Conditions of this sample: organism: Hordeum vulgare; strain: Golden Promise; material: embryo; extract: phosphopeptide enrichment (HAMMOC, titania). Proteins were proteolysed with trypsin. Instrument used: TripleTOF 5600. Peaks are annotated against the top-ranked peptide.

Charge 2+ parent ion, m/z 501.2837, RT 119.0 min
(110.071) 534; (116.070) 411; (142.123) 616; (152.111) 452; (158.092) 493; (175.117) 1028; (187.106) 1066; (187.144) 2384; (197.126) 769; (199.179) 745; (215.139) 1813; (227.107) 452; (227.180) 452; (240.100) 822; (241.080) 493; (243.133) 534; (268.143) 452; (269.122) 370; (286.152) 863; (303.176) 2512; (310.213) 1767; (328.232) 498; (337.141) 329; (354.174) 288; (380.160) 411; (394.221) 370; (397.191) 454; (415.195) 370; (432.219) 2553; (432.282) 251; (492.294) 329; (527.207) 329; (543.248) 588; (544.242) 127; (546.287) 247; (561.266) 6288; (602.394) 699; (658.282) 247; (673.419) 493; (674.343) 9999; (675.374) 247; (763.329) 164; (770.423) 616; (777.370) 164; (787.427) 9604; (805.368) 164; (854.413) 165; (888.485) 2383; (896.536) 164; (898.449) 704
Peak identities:
175.12 → y1 +R
303.18 → y2 +Q
432.22 → y3 +E
561.27 → y4 +E
674.34 → y5 +I
787.43 → y6 +I
394.22 → y6++
888.49 → y7 +T
215.14 → b2 +LT
158.09 → y1-NH3
286.15 → y2-NH3
415.20 → y3-NH3
543.25 → y4-H2O
544.24 → y4-NH3
197.13 → b2-H2O
310.21 → b3-H2O
187.14 → a2
243.13 → int(IE)
Match: LTIIEEQR
Chance of being right: 99%
Modified residues: none | Molecular formula: C43H76N12O15 | Monoisotopic mass: 1000.5553 Da | Mass error: -2.5 ppm | Bonds covered: 7 of 7 | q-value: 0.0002 | Measured neutral mass: 1000.553 Da | Order not shown by the fragments: none